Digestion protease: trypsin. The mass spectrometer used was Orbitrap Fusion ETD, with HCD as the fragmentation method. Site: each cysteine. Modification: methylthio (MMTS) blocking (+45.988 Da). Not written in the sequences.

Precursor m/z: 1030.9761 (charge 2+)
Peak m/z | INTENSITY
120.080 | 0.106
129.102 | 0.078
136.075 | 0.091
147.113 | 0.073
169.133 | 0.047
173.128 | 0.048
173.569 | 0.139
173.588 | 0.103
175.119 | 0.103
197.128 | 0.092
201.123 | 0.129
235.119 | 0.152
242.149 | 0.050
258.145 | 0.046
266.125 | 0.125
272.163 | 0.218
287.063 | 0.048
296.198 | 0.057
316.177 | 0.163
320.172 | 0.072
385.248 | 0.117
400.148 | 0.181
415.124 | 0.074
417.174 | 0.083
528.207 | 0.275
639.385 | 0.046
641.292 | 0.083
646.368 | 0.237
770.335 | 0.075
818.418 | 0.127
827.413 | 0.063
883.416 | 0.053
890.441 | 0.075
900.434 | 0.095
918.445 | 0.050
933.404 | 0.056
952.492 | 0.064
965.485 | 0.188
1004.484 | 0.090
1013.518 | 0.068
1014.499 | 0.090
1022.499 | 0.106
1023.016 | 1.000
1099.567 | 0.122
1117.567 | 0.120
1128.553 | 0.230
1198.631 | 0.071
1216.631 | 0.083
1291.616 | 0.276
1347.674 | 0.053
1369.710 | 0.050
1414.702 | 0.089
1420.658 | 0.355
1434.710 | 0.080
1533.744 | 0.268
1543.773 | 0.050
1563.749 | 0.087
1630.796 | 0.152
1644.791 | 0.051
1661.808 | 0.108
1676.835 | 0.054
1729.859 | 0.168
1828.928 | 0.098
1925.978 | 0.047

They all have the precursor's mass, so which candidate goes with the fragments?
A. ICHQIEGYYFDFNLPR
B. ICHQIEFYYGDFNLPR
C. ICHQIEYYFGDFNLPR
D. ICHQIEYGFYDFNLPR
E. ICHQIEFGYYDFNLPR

Option C.

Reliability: 0.99
Marked peaks:
y1 +R	175.119
y5	646.368
y7 +GD	818.418
y8 +F	965.485
y9 +Y	1128.553
y10 +Y	1291.616
y11 +E	1420.658
y12 +I	1533.744
y13 +Q	1661.808
b3 +ICH	400.148
b4 +Q	528.207
b5 +I	641.292
b6 +E	770.335
b7 +Y	933.404
internal-CHQ	415.124
immonium F	120.080
immonium Y	136.075
Probably mixed in: SLAILESMVLNSHDLYQK/2 at m/z 1031.04, with y1 147.113, b2 201.123, b3 272.163, b4 385.248, y7 890.441, y8 1004.484, y9 1117.567, y10 1216.631, y11 1347.674, y12 1434.710, y13 1563.749, y14 1676.835